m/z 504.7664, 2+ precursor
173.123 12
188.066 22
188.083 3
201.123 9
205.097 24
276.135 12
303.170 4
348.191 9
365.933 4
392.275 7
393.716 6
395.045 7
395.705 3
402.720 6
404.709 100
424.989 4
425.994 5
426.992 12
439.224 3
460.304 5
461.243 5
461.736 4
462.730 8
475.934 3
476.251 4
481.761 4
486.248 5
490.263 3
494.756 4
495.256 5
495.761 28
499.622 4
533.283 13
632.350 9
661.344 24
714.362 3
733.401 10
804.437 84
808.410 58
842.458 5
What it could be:
* SLFQRTAW - 0.99
Calculated monoisotopic mass: 1007.5189 Da
Precursor error: -0.6 ppm
Explained intensity: 74%
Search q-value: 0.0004
Source protein: Eukaryotic translation initiation factor 2 subunit 1 (EIF2S1, P05198)
Protein positions: 129-136
Species: Homo sapiens
Ion assignments: 201.12 (b2); 205.10 (y1); 276.14 (y2); 348.19 (b3); 393.72 (b7-H2O++); 395.71 (y6-H2O++); 402.72 (b7++); 404.71 (y6++); 476.25 (b4); 495.76 (p-H2O++); 533.28 (y4); 632.35 (b5); 661.34 (y5); 733.40 (b6); 804.44 (b7); 808.41 (y6)

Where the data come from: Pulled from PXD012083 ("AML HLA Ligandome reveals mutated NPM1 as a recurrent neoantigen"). The biological material was derived from Homo sapiens. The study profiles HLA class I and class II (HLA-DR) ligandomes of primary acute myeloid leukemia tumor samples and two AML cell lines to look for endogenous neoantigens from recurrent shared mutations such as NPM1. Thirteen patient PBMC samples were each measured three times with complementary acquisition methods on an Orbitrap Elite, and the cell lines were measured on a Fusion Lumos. Recorded for this sample: material: peripheral blood mononuclear cells; clinical group: acute myeloid leukemia; extract: HLA-bound peptides (immunoprecipitation). The peptides under study were measured in the absence of a protease digestion step. Fragmented by CID.